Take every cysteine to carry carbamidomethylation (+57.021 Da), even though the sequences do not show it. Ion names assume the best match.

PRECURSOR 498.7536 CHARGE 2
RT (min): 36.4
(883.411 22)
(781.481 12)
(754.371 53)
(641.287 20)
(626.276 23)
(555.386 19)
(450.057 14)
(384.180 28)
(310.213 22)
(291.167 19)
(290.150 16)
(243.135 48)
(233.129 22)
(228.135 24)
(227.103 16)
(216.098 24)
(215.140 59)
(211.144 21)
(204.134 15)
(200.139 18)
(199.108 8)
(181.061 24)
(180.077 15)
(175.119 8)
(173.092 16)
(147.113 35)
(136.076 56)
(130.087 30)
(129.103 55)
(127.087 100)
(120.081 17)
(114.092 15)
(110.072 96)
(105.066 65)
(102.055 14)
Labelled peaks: y1 +K (147.11); y2 +G (204.13); y3 +S (291.17); y6 +NVD(+21.98) (641.29); y7 +L (754.37); y8 +E (883.41); b2 +LE (243.14); y1-18 (129.10); y1-17 (130.09); a2 (215.14); E immonium (102.06)
Call: LELNVDSGK + a sodium ion in place of a proton (+21.982 Da) (site open)
Probability: 0.90
Protein's organism: Equus caballus
Observed mass: 995.493 Da

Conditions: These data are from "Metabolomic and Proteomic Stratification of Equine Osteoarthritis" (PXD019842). This sample is of Equus caballus origin. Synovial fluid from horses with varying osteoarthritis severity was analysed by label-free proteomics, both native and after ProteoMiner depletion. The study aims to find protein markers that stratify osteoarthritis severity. Sample conditions: material: synovial fluid; extract: ProteoMiner depleted. Proteolysis: trypsin. Data acquired on Q Exactive.